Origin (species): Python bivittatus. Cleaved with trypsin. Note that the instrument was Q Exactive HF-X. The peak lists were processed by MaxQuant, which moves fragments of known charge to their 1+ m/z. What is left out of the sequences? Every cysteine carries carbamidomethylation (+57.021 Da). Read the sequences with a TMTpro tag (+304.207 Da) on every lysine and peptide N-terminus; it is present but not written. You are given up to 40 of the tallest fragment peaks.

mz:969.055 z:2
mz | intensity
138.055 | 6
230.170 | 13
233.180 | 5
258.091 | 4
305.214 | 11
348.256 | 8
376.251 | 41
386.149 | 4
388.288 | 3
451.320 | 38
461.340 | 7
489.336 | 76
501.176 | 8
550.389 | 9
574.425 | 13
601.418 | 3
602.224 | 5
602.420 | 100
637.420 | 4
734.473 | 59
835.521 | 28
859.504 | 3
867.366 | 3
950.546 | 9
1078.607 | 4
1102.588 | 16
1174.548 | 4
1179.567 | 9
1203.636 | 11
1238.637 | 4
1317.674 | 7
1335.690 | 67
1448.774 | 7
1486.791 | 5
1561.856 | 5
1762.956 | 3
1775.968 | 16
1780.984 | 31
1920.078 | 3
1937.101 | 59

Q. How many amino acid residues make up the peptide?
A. Residue count: 12.

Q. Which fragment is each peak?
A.
ion	m/z
y1	451.320
y2	550.389
y3	637.420
y4	734.473
y5	835.521
y6	950.546
y7	1078.607
y8	1238.637
y9	1335.690
y10	1448.774
y11	1561.856
b1	376.251
b2	489.336
b3	602.420
b5	859.504
b7	1102.588
b8	1203.636
b11	1486.791
y9-18	1317.674
a1	348.256
a2	461.340
a3	574.425
precursor	1937.101
int PC	258.091
int PCQ	386.149
int PCQD	501.176
int PCQDT	602.224
whole tag	305.214

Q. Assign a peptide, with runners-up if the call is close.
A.
- ALLPCQDTPSVK (0.99)

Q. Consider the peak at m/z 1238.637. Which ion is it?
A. The m/z 1238.637 peak is y8, meaning the last 8 residues (CQDTPSVK), charge 1+.